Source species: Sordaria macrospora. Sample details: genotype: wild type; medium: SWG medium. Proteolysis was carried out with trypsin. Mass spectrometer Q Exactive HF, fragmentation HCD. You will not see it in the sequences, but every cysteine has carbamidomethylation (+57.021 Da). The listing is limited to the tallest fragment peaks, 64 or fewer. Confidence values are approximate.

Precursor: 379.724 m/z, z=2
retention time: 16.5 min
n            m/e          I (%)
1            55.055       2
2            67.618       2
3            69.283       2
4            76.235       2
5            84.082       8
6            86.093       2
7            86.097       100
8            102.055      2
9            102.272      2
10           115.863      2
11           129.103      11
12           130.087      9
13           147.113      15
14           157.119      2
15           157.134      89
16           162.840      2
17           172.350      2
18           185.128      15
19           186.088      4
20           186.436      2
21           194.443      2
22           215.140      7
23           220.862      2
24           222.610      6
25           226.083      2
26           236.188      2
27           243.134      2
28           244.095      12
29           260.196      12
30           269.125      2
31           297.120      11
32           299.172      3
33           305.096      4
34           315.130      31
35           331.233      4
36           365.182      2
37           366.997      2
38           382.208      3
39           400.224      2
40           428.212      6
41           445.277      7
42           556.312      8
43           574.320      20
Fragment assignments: 147.113 is y_1 +K | 260.196 is y_2 +I | 331.233 is y_3 +A | 445.277 is y_4 +N | 574.320 is y_5 +E | 185.128 is b_2 +AL | 428.212 is b_4 +EN | 129.103 is y_1-H2O | 130.087 is y_1-NH3 | 556.312 is y_5-H2O | 157.134 is a_2 | 186.088 is int(NA) | 215.140 is int(LE-CO) | 226.083 is int(EN-H2O) | 243.134 is int(LE) | 244.095 is int(EN) | 297.120 is int(ENA-H2O) | 299.172 is int(NAI) | 315.130 is int(ENA) | 84.082 is Imm-K-NH3 | 86.097 is Imm-L/I | 102.055 is Imm-E
Peptide: ALENAIK (98%)
Formula: C33H59N9O11
Calculated monoisotopic mass: 757.4334 Da
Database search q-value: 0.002
Source protein: 60S ribosomal protein L8 (SMACR_03419, A0A8S8ZCL8)
Taxon: Sordaria macrospora